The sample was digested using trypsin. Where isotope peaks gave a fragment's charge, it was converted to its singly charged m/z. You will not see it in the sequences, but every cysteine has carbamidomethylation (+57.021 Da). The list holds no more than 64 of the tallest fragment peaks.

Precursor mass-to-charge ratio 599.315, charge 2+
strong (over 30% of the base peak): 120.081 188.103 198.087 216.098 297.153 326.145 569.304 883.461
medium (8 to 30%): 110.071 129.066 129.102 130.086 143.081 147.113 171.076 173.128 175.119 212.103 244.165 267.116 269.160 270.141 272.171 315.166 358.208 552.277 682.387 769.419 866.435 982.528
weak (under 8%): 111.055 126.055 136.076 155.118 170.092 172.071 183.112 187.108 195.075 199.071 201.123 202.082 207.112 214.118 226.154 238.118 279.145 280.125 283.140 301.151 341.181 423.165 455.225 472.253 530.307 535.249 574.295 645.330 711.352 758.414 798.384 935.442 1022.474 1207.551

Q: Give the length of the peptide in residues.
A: A total of 11 residues.

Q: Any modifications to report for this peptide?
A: No, there is none to report.

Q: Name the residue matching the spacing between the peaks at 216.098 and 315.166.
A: The two peaks differ by 99.068; this matches valine (V), residue mass 99.068.

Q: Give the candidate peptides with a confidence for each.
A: NTVNSLPNNPK
Assignment confidence: confident, 99%

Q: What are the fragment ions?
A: 129.102 y1-H2O, 130.086 y1-NH3, 147.113 y1, 173.128 internal-TV-CO, 183.112 internal-TV-H2O, 188.103 a2, 198.087 b2-H2O, 199.071 b2-NH3, 201.123 internal-TV, 202.082 internal-NS, 212.103 internal-PN, 214.118 internal-VN, 216.098 b2, 226.154 y2-H2O, 244.165 y2, 283.140 internal-VNS-H2O, 297.153 b3-H2O, 301.151 internal-VNS, 315.166 b3, 326.145 internal-PNN, 341.181 y3-NH3, 358.208 y3, 455.225 y4-NH3, 472.253 y4, 552.277 y5-NH3, 569.304 y5, 682.387 y6, 769.419 y7, 866.435 y8-NH3, 883.461 y8, 982.528 y9

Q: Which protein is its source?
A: Uncharacterized protein LOC118267429 isoform X1 (LOC118267429, A0A9R0D1Y8, Spodoptera frugiperda), residues 52 to 62.

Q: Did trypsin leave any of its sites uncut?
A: No, none.